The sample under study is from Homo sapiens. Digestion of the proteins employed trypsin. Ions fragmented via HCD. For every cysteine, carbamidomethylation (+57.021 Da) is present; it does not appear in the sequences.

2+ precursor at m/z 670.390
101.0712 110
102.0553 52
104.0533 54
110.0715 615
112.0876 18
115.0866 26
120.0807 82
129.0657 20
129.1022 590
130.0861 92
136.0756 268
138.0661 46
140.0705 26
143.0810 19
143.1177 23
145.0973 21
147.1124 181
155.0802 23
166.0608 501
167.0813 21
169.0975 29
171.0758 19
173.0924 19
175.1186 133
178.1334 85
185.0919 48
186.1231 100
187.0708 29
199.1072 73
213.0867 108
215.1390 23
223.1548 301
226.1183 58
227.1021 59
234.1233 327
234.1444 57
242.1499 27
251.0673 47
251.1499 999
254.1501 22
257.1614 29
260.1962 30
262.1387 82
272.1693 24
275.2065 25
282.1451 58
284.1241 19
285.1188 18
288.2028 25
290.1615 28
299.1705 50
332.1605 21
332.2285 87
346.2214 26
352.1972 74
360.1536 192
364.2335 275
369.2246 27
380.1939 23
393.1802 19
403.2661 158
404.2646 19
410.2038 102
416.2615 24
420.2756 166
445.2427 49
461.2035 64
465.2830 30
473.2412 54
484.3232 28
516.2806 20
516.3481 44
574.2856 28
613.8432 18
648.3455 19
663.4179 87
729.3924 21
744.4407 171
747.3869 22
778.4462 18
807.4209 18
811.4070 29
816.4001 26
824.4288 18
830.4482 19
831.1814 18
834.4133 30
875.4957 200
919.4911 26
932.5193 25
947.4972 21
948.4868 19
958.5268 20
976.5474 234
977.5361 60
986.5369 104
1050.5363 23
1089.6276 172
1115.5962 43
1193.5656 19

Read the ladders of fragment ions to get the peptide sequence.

For the precursor at m/z 670.390 in charge state 2+, the neutral mass is 1338.765 Da.

The y-ion series, read from the C-terminus, with a start of 19.018 (water plus a proton):
y1 147.1124: +128.0946 = K
y2 275.2065: +128.0941 = K
y3 332.2285: +57.0220 = G
y4 403.2661: +71.0376 = A
y5 516.3481: +113.0820 = L/I
y6 663.4179: +147.0698 = F
y7 778.4462: +115.0283 = D
y8 875.4957: +97.0495 = P
y9 976.5474: +101.0517 = T
y10 1089.6276: +113.0802 = L/I
From the last y ion to the intact peptide (MH+): 250.15 = a mass that would fit H + L/I

b series, read from the N-terminus, starting from a proton (1.007):
b2 251.1499: +250.1426 = a mass that would fit H + L/I
b3 364.2335: +113.0836 = L/I
b4 465.2830: +101.0495 = T
b? 824.4288: +359.1458 = an open gap

These steps get as far as {250.1426}LTPDFLAGKK, leaving the gaps open. Read L as L or I.

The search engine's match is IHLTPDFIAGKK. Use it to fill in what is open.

The gap of 250.1426 is IH, calculated 250.143.
The peptide's calculated mass is 1338.766 Da.

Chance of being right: 0.99
Annotation:
101.07 → AG-CO internal
110.07 → immonium H
120.08 → immonium F
129.07 → AG internal
129.10 → y1-H2O
130.09 → y1-NH3
147.11 → y1
185.09 → PD-CO internal
186.12 → GK internal
199.11 → TP internal
213.09 → PD internal
215.14 → LT internal
223.15 → a2
242.15 → IAG internal
251.15 → b2
257.16 → AGK internal
275.21 → y2
332.23 → y3
346.22 → b3-H2O
352.20 → HLT internal
360.15 → PDF internal
364.23 → b3
403.27 → y4
461.20 → TPDF internal
465.28 → b4
473.24 → PDFI internal
516.35 → y5
613.84 → y11++
663.42 → y6
778.45 → y7
824.43 → b7
875.50 → y8
958.53 → y9-H2O
976.55 → y9
1089.63 → y10